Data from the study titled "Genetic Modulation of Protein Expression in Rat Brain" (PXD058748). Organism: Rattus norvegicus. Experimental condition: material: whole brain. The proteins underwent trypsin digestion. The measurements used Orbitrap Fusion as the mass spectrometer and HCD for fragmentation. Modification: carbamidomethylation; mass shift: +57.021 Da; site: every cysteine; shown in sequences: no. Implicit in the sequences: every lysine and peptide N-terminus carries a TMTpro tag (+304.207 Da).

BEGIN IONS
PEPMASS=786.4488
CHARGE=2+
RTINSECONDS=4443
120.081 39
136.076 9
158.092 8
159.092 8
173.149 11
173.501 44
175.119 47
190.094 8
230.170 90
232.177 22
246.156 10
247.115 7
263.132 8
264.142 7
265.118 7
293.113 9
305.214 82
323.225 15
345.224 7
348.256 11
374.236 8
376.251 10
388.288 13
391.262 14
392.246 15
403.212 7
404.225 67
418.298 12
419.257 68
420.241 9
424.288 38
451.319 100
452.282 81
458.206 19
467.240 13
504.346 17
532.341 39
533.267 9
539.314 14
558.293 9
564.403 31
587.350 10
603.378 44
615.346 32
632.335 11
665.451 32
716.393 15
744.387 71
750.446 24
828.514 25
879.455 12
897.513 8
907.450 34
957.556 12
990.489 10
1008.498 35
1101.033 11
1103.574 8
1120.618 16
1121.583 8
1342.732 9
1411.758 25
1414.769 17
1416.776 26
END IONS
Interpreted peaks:
y1 +K: 451.319
y2 +L: 564.403
y3 +T: 665.451
y4 +Y: 828.514
y5 +E: 957.556
y6 +Y: 1120.618
b1 +F: 452.282
b2 +Y: 615.346
b3 +E: 744.387
b4 +Y: 907.450
b5 +T: 1008.498
b6 +L: 1121.583
b5-H2O: 990.489
b6-H2O: 1103.574
a1: 424.288
a2: 587.350
a3: 716.393
a4: 879.455
Imm-F: 120.081
Imm-Y: 136.076
cleaved tag: 305.214
What it could be: {"FYEYTLK": "high, 99%"}
Modifications: only the fixed ones | Elemental formula: C64[13C]14H116N10[15N]4O19 | Monoisotopic mass: 1570.8892 Da | Mass error: -3.9 ppm | Intensity explained: 46%